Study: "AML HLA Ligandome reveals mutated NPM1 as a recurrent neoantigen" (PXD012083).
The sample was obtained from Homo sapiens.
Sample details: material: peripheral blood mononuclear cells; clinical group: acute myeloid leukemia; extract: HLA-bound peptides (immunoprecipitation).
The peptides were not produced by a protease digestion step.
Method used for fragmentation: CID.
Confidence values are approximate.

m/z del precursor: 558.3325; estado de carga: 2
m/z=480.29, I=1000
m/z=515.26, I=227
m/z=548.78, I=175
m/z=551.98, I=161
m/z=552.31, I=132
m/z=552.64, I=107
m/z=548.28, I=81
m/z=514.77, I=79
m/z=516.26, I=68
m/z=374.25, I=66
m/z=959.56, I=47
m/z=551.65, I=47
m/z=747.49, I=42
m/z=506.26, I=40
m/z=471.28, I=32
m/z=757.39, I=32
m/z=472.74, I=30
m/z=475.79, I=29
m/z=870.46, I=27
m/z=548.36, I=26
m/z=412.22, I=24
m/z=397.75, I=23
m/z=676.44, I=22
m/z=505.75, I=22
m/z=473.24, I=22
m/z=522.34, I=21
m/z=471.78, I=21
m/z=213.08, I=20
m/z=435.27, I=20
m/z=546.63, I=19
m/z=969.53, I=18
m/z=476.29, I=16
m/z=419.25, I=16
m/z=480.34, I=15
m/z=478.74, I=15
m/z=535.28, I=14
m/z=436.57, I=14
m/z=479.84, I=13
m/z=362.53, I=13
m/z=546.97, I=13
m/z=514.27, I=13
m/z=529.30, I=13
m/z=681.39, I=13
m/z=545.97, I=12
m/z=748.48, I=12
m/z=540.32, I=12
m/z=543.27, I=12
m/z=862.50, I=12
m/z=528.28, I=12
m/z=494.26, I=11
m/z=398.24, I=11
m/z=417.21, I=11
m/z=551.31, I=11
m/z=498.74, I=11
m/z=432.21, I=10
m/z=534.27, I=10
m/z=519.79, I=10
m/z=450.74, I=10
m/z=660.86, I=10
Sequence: GVPDAKIRIF
Confidence in the match: 99%
Chemical formula: C52H86N14O13 | Theoretical neutral mass: 1114.6499 Da | Precursor error: +0.5 ppm | Intensity explained: 45% | Bonds covered: 8 of 9 | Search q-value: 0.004 | Measured neutral mass: 1114.650 Da | Order taken from the database: G1-V2
Marked peaks: 374.25 -> y6^2 | 412.22 -> int. PDAK | 419.25 -> b8^2 | 435.27 -> y3 | 471.28 -> y8-H2O^2 | 471.78 -> y8-NH3^2 | 475.79 -> b9^2 | 480.29 -> y8^2 | 548.36 -> y4 | 676.44 -> y5 | 681.39 -> b7 | 747.49 -> y6 | 862.50 -> y7 | 959.56 -> y8